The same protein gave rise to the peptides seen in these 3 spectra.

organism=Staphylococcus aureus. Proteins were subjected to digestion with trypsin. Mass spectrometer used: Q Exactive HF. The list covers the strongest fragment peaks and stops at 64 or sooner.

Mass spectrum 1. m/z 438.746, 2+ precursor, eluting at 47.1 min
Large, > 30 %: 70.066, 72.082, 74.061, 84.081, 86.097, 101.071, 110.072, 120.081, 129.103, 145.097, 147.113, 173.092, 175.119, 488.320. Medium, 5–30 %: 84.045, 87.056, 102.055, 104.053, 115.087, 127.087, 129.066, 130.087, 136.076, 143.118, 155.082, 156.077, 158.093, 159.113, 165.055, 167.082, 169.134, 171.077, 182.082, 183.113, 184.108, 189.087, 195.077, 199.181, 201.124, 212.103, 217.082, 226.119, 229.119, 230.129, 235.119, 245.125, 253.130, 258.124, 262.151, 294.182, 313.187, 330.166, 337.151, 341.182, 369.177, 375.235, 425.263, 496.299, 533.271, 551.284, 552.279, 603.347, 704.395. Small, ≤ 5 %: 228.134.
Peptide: TATDIISR [good]
Identified fragments: {"y1": 175.119, "y2": 262.151, "y3": 375.235, "y4": 488.320, "y5": 603.347, "y6": 704.395, "b2": 173.092, "y1-17": 158.093, "y2-17": 245.125, "b2-18": 155.082, "a1": 74.061, "a2": 145.097, "int(TDI)": 330.166, "imm L/I": 86.097}

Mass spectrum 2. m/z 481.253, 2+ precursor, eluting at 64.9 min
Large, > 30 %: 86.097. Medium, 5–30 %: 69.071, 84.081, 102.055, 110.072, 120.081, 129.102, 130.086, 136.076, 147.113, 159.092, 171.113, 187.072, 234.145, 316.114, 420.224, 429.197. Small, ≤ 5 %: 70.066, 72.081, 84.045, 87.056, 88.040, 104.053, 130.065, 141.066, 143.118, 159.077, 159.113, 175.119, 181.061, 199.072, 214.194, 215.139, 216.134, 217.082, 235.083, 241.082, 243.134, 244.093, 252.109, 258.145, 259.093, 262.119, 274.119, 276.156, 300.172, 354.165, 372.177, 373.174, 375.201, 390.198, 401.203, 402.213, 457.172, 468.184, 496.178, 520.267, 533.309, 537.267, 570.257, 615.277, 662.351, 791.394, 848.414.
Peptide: IGEELWSK [firm]
Identified fragments: {"y1": 147.113, "y2": 234.145, "y3": 420.224, "y4": 533.309, "y5": 662.351, "y6": 791.394, "y7": 848.414, "b2": 171.113, "b4": 429.197, "y1-18": 129.102, "y1-17": 130.086, "y2-18": 216.134, "y3-18": 402.213, "a2": 143.118, "a4": 401.203, "int(GE-28)": 159.077, "int(GE)": 187.072, "int(EL-28)": 215.139, "int(EE-18)": 241.082, "int(EL)": 243.134, "int(EE)": 259.093, "int(WS)": 274.119, "int(LW)": 300.172, "int(GEE)": 316.114, "int(EEL-18)": 354.165, "int(EEL)": 372.177, "imm E-18": 84.045, "imm K-17": 84.081, "imm L/I": 86.097, "imm E": 102.055, "imm W": 159.092}

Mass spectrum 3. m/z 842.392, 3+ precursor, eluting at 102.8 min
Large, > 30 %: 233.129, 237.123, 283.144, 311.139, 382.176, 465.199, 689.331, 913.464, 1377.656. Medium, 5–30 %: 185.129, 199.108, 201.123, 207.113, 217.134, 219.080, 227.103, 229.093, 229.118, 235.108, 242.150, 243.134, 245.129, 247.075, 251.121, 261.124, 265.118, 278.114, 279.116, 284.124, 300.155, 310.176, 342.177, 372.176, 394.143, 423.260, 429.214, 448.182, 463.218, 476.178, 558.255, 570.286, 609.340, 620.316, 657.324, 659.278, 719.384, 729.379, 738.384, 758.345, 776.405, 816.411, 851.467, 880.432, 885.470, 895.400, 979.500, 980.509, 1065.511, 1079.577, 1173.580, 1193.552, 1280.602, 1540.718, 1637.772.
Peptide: FYALDMFPYPSGAGLHVGHPEGY [firm]
Identified fragments: {"y4": 465.199, "y6": 659.278, "y7": 758.345, "y8": 895.400, "y10": 1065.511, "y13": 1280.602, "y14": 1377.656, "y14^2+": 689.331, "y15": 1540.718, "y16": 1637.772, "b2": 311.139, "b3": 382.176, "a2": 283.144, "int(AL)": 185.129, "int(PE-28)": 199.108, "int(LD-28)": 201.123, "int(YA-28)": 207.113, "int(FP-28)": 217.134, "int(DM-28)": 219.080, "int(PE)": 227.103, "int(LD)": 229.118, "int(PY-28)": 233.129, "int(YA)": 235.108, "int(AGL)": 242.150, "int(FP)": 245.129, "int(DM)": 247.075, "int(MF-28)": 251.121, "int(PY)": 261.124, "int(MF)": 279.116, "int(PEG)": 284.124, "int(ALD)": 300.155, "int(DMF)": 394.143, "int(YALD)": 463.218}

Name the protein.
Leucine--tRNA ligase (leuS, P67512).

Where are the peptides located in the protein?
FYALDMFPYPSGAGLHVGHPEGY (33-55), TATDIISR (56-63), IGEELWSK (712-719).

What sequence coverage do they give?
In residues: 39 of 804, or 5%.